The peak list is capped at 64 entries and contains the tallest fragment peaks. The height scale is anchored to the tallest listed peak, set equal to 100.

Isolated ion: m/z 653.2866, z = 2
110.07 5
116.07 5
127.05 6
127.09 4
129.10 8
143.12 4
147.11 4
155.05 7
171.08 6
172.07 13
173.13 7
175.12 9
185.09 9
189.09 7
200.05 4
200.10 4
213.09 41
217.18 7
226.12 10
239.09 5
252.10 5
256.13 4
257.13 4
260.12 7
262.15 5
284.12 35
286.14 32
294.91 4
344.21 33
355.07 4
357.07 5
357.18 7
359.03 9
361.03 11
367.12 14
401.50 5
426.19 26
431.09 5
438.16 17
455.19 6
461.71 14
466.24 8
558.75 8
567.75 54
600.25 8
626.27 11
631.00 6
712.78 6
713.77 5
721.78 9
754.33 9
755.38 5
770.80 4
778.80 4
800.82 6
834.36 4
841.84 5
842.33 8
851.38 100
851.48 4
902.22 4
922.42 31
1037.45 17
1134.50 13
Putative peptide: GNPDAPQC[+57.0215]GFSR 0.99
PTMs: carbamidomethylation on C8
Mass error: +1.4 ppm
Bonds covered: 9 of 11
Species: Phaffia rhodozyma
Neutral mass: 1304.559 Da
Stretches of unproven order: G1-N2, G9-F10
Fragment ions: y7 851.38 | y10++ 567.75 | internal PD 213.09 | internal PDA 284.12 | y8 922.42 | y7++ 426.19 | y9 1037.45 | b5-NH3 438.16 | b4-NH3 367.12 | y8++ 461.71 | b2 172.07 | y10 1134.50 | y5 626.27 | internal PQ 226.12 | internal PD-CO 185.09 | y6 754.33 | y1 175.12 | y10-H2O++ 558.75 | y4 466.24 | b2-NH3 155.05 | b5 455.19 | y2 262.15 | b3-NH3 252.10 | y7-NH3 834.36

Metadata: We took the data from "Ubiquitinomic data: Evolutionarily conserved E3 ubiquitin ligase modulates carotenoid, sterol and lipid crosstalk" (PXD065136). The sample is from Phaffia rhodozyma. Proteolysis: trypsin. The measurements used Q Exactive HF-X as the mass spectrometer and HCD for fragmentation.